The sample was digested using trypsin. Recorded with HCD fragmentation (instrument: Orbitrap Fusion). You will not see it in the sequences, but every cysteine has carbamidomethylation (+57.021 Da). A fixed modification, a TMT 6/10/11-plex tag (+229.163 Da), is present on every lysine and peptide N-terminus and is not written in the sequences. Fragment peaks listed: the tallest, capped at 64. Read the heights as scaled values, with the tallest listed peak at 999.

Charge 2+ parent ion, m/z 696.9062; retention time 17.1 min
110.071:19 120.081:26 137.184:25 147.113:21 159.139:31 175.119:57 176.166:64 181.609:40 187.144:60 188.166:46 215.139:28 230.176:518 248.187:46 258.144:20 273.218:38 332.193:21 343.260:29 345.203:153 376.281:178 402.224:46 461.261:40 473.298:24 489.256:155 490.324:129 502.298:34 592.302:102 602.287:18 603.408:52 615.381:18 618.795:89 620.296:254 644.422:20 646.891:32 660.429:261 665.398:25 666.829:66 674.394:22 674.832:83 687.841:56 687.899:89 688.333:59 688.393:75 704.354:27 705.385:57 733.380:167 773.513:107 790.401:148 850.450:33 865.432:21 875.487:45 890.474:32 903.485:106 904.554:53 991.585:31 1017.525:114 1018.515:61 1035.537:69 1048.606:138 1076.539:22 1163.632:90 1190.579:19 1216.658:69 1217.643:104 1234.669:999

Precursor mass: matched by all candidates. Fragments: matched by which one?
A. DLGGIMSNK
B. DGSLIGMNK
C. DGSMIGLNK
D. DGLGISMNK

Which one? C, DGSMIGLNK. For the b and y ions, the match counts are 6 for A, 10 for B, 16 for C and 8 for D.

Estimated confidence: high
Peak assignments:
ion	m/z
b1	345.203
y1	376.281
b2	402.224
a3	461.261
y2-NH3	473.298
b3	489.256
y2	490.324
a4	592.302
b4-H2O	602.287
y3	603.408
b4	620.296
y4	660.429
precursor-H2O^2+	687.899
precursor-NH3^2+	688.393
a5	705.385
b5	733.380
y5	773.513
b6	790.401
a7	875.487
b7	903.485
y6	904.554
y7	991.585
b8	1017.525
y8	1048.606